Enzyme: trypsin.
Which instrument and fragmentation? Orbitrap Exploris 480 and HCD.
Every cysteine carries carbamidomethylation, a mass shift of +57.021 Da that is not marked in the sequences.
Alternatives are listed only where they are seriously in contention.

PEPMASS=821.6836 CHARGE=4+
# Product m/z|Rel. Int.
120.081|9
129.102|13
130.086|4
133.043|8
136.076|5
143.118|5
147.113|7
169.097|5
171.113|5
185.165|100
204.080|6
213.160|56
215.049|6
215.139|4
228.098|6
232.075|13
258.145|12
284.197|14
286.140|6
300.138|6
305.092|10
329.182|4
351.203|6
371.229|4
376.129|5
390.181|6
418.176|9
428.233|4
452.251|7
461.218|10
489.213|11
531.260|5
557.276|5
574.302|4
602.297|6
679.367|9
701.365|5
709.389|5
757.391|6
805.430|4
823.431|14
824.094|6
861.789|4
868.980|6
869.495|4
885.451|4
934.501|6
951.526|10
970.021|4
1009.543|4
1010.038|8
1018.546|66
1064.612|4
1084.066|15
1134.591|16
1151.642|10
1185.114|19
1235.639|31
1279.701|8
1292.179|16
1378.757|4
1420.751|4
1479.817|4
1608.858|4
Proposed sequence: IVACSGLLTTTMPAMKETVQSLKNSGLTGFK
How sure: near certain
Close rivals: none in contention
PTMs: only the fixed ones; Chemical formula: C142H243N37O45S3; Theoretical neutral mass: 3282.7026 Da; Matched intensity: 89%; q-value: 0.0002; Order not shown by the fragments: I1-V2, G6-L7, S25-L27, G29-F30
What each peak is: immonium F at 120.081 | y1-H2O at 129.102 | y1-NH3 at 130.086 | immonium C(cam) at 133.043 | internal VA-CO at 143.118 | y1 at 147.113 | internal PA at 169.097 | internal VA at 171.113 | a2 at 185.165 | internal AC-CO at 204.080 | b2 at 213.160 | internal LT at 215.139 | internal AC at 232.075 | internal KE at 258.145 | b3 at 284.197 | internal MPA at 300.138 | internal CSG at 305.092 | internal TVQ at 329.182 | y3 at 351.203 | internal SGLL at 371.229 | internal ACSG at 376.129 | internal VACS at 418.176 | internal PAMK at 428.233 | y4 at 452.251 | b5 at 531.260 | internal PAMKE at 557.276 | y19 3+ at 679.367 | b7 at 701.365 | y7 at 709.389 | y8 at 823.431 | y23 3+ at 824.094 | y24 3+ at 861.789 | y16 2+ at 868.980 | y17 2+ at 934.501 | y9 at 951.526 | y18 2+ at 970.021 | y19-H2O 2+ at 1009.543 | y19-NH3 2+ at 1010.038 | y19 2+ at 1018.546 | y10 at 1064.612 | y20 2+ at 1084.066 | y21 2+ at 1134.591 | y11 at 1151.642 | y22 2+ at 1185.114 | y23 2+ at 1235.639 | y12 at 1279.701 | y24 2+ at 1292.179 | y13 at 1378.757 | y27 2+ at 1420.751 | y14 at 1479.817 | y15 at 1608.858